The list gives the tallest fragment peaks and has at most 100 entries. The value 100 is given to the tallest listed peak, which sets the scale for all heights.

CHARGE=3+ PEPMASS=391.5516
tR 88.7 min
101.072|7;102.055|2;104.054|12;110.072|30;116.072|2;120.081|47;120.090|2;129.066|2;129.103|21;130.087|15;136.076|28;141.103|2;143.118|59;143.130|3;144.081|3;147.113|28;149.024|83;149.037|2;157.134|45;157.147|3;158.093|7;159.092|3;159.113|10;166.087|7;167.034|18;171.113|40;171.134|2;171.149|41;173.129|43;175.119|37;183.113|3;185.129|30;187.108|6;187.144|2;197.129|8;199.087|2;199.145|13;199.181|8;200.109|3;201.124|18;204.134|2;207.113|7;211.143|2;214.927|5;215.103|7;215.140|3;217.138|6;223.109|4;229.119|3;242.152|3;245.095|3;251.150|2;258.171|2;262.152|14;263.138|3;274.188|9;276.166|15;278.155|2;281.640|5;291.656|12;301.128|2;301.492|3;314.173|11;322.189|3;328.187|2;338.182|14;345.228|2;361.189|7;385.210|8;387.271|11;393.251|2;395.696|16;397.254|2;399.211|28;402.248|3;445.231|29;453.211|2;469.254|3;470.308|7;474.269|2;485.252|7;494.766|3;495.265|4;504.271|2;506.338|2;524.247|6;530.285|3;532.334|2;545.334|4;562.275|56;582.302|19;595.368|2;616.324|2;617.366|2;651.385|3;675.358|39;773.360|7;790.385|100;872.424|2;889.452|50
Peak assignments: y1 (175.119) | y2 (262.152) | y3 (399.211) | y3^2 (200.109) | y4 (562.275) | y4^2 (281.640) | y5 (675.358) | y5^2 (338.182) | y6 (790.385) | y6^2 (395.696) | y7 (889.452) | y7^2 (445.231) | y8^2 (494.766) | y9^2 (530.285) | b2 (185.129) | y1-NH3 (158.093) | y6-NH3 (773.360) | y7-NH3 (872.424) | a2 (157.134) | AV-CO internal (143.118) | AV internal (171.113) | VV-CO internal (171.149) | VD-CO internal (187.108) | VV internal (199.145) | DI-CO internal (201.124) | VD internal (215.103) | DI internal (229.119) | YH internal (301.128) | VVD internal (314.173) | VDI internal (328.187) | AVVD internal (385.210) | imm(H) (110.072) | imm(Y) (136.076)
Best candidate: IAVVDIYHSR
Confidence: 0.99
Next best: none close
Mods: none
Chemical formula: C53H85N15O15
Monoisotopic mass: 1171.6350 Da
Precursor error: -1.7 ppm
Intensity explained: 59%
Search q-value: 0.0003
Protein: Transcriptional adapter 2-alpha (TADA2A, Q5ZJF3)
Position in protein: 206-215
Protein's organism: Gallus gallus
Observed mass: 1171.633 Da

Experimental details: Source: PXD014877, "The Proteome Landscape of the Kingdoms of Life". The sample: organism: Gallus gallus; fraction: high-pH fraction 7. The digesting enzyme was trypsin. Run on Q Exactive, fragmented with HCD.